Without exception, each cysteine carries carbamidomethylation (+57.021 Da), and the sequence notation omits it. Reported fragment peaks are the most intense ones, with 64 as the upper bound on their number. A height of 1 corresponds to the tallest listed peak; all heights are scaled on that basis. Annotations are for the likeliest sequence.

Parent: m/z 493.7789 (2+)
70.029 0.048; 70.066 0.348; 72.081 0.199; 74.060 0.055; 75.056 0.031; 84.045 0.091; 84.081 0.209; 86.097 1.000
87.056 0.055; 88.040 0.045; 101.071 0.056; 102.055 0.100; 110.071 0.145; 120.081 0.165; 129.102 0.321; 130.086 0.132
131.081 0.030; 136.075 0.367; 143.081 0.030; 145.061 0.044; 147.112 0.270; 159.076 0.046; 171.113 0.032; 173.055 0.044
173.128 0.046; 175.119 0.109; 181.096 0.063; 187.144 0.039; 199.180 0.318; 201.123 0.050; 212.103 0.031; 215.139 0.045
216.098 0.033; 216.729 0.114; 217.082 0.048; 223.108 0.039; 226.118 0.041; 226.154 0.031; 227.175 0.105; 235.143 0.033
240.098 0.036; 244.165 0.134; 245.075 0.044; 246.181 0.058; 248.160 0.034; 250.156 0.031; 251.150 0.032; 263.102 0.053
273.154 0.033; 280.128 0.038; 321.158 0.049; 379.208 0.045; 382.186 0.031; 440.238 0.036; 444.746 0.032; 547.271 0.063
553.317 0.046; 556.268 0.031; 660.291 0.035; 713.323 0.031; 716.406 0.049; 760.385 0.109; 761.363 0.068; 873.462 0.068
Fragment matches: 147.11 -> y_1+, 760.39 -> y_6+, 873.46 -> y_7+, 227.18 -> b_2+, 129.10 -> y_1-H2O+, 130.09 -> y_1-NH3+, 199.18 -> a_2+, 84.05 -> Imm-E-H2O, 84.08 -> Imm-K-NH3, 86.10 -> Imm-L/I, 87.06 -> Imm-N, 101.07 -> Imm-Q, 102.06 -> Imm-E
Assignment: ILEQENLK [very likely, 85%] / another sequence or form [long shot, 15%]
Bonds covered: 3 of 7; Precursor neutral mass: 985.543 Da; Order taken from the database: E3-L7

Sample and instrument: Proteins were proteolysed with trypsin. Acquisition details: instrument Q Exactive HF-X, fragmentation HCD.